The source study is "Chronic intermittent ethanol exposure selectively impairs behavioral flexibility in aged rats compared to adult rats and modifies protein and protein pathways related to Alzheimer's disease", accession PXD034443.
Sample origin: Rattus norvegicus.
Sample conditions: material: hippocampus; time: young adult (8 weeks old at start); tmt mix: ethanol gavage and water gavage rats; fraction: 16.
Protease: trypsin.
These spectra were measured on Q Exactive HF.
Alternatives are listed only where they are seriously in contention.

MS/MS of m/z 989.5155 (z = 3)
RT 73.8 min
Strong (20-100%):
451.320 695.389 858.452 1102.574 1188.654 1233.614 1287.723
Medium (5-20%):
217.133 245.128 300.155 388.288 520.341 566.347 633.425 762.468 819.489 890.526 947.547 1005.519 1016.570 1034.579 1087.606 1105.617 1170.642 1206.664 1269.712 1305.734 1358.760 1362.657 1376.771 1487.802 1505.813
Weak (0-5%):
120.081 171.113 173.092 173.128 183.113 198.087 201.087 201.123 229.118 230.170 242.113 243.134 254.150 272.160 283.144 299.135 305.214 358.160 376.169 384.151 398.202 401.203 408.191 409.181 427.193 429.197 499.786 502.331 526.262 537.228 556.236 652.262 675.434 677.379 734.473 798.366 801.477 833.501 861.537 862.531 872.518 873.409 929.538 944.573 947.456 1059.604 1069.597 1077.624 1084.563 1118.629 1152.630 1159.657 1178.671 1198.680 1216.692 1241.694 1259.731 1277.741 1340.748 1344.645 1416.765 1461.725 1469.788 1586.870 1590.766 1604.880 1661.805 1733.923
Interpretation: SK[TMTpro]LEGAGSATVAEVEMPFYEDK[TMTpro]
Match confidence: 99%
Molecular formula: C119[13C]14H210N26[15N]4O43S; Calculated mass: 2965.5240 Da; Mass error: +0.2 ppm; Taxon: Rattus norvegicus; Observed mass: 2965.525 Da; Order not fixed by the main ion series: S1-K2
Peak identities:
1102.574 → y6
1188.654 → b10-H2O
858.452 → y4
695.389 → y3
451.320 → y1
1287.723 → b11-H2O
1233.614 → y7
566.347 → y2
762.468 → b4
1206.664 → b10
890.526 → b6
1105.617 → b9
1376.771 → b12
1362.657 → y8
1034.579 → b8
1505.813 → b13
1358.760 → b12-H2O
1305.734 → b11
1087.606 → b9-H2O
1005.519 → y5
947.547 → b7
1487.802 → b13-H2O
520.341 → b2
633.425 → b3
217.133 → internal-PF-CO
819.489 → b5
1016.570 → b8-H2O
245.128 → internal-PF
300.155 → internal-LEG
305.214 → whole tag
1461.725 → y9
1084.563 → y6-H2O
862.531 → a6
201.087 → internal-AE
502.331 → b2-H2O
1733.923 → b15
1661.805 → y11
229.118 → internal-EV
1344.645 → y8-H2O
201.123 → internal-TV
1604.880 → b14
1586.870 → b14-H2O
1077.624 → a9
929.538 → b7-H2O
677.379 → y3-H2O
1590.766 → y10
408.191 → internal-PFY
652.262 → internal-PFYED
120.081 → imm(F)
872.518 → b6-H2O
401.203 → internal-TVAE
429.197 → internal-AEVE
272.160 → internal-ATV
376.169 → internal-MPF
675.434 → internal-K[TMTpro]LE
358.160 → internal-EVE
254.150 → internal-ATV-H2O
183.113 → internal-TV-H2O
801.477 → b5-H2O
173.128 → internal-TV-CO
173.092 → internal-AT
1178.671 → a10
171.113 → internal-VA
734.473 → a4
243.134 → internal-LE
1277.741 → a11